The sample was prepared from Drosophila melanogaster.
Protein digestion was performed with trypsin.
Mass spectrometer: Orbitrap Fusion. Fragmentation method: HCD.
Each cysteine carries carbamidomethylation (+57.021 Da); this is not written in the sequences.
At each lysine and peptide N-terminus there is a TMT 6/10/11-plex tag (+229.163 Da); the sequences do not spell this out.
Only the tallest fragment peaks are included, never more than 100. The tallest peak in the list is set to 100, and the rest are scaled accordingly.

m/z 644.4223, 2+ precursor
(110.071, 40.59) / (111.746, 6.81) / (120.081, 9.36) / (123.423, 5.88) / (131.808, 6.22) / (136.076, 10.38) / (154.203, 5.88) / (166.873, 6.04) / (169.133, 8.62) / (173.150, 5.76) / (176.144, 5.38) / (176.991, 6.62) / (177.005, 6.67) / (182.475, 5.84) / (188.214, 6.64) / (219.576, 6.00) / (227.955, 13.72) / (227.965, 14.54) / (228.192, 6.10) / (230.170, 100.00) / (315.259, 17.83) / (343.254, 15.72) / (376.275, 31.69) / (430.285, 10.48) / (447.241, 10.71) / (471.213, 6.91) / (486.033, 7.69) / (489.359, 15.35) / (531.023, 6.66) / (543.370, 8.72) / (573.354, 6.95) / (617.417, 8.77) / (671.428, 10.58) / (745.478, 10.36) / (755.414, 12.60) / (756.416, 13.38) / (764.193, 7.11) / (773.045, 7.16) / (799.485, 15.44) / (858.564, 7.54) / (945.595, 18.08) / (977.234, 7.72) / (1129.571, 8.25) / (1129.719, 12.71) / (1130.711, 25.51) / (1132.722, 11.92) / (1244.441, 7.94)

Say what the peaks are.
* 376.275 = y1
* 489.359 = y2
* 617.417 = y3
* 745.478 = y4
* 858.564 = y5
* 945.595 = y6
* 343.254 = b1
* 430.285 = b2
* 543.370 = b3
* 671.428 = b4
* 799.485 = b5
* 315.259 = a1
* 230.170 = cleaved tag

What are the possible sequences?
ISLQQLK [99%]

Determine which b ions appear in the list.
b1, b2, b3, b4 and b5.

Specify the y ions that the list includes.
y1, y2, y3, y4, y5 and y6.

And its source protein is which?
GH02722p (Dmel\CG12123, Q9W3F5), residues 135 to 141.